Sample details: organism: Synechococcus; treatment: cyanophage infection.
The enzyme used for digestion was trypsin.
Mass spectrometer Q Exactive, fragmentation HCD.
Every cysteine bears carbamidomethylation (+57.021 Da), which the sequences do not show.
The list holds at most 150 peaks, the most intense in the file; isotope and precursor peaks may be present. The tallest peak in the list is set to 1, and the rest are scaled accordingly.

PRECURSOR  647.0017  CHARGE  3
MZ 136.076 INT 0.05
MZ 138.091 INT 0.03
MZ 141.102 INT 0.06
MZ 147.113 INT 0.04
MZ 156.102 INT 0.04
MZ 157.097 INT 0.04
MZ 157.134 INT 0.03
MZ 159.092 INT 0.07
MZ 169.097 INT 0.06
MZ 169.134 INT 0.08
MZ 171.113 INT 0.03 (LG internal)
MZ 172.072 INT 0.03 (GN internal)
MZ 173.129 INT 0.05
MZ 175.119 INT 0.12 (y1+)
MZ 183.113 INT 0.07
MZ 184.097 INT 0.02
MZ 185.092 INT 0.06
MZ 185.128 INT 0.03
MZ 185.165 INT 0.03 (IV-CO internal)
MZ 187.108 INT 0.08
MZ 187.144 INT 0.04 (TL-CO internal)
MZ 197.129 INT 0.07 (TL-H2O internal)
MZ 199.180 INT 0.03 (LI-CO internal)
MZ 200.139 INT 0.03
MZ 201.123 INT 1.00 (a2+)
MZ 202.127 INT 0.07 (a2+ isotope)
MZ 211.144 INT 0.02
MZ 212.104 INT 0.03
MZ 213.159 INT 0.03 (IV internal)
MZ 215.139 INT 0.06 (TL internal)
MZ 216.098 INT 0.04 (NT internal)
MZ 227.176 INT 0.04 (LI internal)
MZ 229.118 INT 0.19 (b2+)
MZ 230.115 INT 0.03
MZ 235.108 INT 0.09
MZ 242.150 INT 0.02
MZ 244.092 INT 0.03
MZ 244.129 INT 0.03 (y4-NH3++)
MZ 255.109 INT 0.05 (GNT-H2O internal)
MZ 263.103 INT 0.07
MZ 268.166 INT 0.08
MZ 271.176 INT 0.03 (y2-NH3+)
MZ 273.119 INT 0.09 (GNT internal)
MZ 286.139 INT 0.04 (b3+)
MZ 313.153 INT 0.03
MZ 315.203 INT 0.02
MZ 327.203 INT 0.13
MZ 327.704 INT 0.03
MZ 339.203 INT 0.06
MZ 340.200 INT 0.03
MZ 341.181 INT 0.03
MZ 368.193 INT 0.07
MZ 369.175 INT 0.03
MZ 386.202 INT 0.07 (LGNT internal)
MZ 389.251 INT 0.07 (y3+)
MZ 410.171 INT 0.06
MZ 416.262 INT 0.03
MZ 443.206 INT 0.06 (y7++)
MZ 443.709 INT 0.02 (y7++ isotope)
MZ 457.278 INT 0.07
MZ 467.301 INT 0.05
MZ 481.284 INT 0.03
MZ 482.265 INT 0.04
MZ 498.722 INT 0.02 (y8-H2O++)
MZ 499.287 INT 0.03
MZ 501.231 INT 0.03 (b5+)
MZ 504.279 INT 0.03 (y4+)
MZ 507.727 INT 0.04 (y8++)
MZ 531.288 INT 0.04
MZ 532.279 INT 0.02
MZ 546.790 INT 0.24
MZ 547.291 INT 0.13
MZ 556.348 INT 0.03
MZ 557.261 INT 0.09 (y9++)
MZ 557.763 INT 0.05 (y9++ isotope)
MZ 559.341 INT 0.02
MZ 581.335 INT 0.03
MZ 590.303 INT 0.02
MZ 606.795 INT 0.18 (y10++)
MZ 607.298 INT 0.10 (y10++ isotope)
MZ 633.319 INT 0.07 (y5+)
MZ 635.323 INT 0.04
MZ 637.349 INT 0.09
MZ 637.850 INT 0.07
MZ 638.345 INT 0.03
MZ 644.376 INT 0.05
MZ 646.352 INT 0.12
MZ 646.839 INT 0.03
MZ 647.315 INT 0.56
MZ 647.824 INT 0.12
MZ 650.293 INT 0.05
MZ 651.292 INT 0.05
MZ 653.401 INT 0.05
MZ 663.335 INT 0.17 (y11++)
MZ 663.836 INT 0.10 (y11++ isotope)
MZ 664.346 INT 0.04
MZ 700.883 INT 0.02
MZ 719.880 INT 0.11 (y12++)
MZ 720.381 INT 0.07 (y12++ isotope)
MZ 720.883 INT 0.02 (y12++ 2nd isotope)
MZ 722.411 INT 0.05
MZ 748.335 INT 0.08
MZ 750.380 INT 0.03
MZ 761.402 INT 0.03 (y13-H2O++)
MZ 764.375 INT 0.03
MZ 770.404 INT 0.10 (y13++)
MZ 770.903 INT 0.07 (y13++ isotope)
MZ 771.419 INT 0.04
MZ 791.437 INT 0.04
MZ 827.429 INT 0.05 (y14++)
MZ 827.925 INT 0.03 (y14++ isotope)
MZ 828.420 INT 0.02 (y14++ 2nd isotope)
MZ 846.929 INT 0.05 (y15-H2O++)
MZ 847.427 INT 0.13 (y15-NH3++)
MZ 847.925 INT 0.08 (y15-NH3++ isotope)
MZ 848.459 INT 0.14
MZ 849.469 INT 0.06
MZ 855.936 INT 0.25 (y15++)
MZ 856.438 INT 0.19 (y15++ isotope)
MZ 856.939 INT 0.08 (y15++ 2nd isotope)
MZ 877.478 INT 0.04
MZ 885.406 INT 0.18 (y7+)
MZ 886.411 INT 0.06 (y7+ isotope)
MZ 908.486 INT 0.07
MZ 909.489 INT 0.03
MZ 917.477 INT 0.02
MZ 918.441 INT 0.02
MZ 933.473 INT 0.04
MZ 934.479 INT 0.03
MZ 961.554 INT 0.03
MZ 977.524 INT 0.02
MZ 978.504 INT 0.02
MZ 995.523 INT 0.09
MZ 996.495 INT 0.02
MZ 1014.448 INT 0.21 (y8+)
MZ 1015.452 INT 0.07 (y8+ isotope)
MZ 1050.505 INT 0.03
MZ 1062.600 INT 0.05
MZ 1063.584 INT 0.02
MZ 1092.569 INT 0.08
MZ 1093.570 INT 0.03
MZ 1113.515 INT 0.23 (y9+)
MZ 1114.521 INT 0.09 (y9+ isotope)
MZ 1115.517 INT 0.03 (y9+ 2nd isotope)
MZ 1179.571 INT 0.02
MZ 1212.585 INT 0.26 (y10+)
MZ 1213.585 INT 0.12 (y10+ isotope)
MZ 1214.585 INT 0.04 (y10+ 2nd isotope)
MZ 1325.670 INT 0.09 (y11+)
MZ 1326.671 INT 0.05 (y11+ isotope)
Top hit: DLGNTLIVVEHDEDTIR [tentative]; or DLGNTLLVVEHDEDTIR [tentative]